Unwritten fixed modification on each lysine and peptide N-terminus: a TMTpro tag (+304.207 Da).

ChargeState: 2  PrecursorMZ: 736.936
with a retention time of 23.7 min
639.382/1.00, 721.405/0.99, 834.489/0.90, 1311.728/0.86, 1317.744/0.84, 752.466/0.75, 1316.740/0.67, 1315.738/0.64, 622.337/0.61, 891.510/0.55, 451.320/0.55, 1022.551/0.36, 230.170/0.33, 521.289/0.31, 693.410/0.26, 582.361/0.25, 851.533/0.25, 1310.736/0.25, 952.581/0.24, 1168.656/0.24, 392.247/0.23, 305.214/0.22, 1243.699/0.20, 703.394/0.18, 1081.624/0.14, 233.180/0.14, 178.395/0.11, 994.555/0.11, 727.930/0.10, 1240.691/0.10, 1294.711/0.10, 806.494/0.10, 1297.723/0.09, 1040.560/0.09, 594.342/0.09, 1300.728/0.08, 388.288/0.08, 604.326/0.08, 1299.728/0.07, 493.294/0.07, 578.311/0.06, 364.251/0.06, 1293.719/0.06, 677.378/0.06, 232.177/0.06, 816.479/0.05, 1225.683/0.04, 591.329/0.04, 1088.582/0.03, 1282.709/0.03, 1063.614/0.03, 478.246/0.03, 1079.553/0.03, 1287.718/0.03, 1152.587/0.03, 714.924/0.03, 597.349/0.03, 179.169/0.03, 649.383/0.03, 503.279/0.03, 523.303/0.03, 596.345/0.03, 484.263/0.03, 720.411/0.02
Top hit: SETVLGMK (0.99)
Modified residues: only the fixed ones | Chemical formula: C52[13C]14H115N11[15N]4O19S | Share of listed intensity explained: 60% | Backbone bonds with an ion: 7 of 7 | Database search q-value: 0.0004 | Protein match: Verprolin (VRP1, P37370) | Precursor neutral mass: 1471.857 Da | Order not shown by the fragments: none
Ions assigned:
m/z 305.21: tag ion
m/z 364.25: a1
m/z 392.25: b1
m/z 451.32: y1
m/z 493.29: a2
m/z 503.28: b2-H2O
m/z 521.29: b2
m/z 582.36: y2
m/z 594.34: a3
m/z 604.33: b3-H2O
m/z 622.34: b3
m/z 639.38: y3
m/z 693.41: a4
m/z 703.39: b4-H2O
m/z 721.41: b4
m/z 727.93: prec-H2O(2+)
m/z 752.47: y4
m/z 806.49: a5
m/z 816.48: b5-H2O
m/z 834.49: b5
m/z 851.53: y5
m/z 891.51: b6
m/z 952.58: y6
m/z 994.56: a7
m/z 1022.55: b7
m/z 1063.61: y7-H2O
m/z 1081.62: y7

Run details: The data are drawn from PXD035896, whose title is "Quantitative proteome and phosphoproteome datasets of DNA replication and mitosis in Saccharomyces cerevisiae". The material is from Saccharomyces cerevisiae. The sample: strain: W303; material: cells; genotype: wild type; medium: YEPD (yeast extract, peptone, glucose); method: TMT isobaric labelling. For digestion, trypsin was used. Peptide fragmentation: HCD.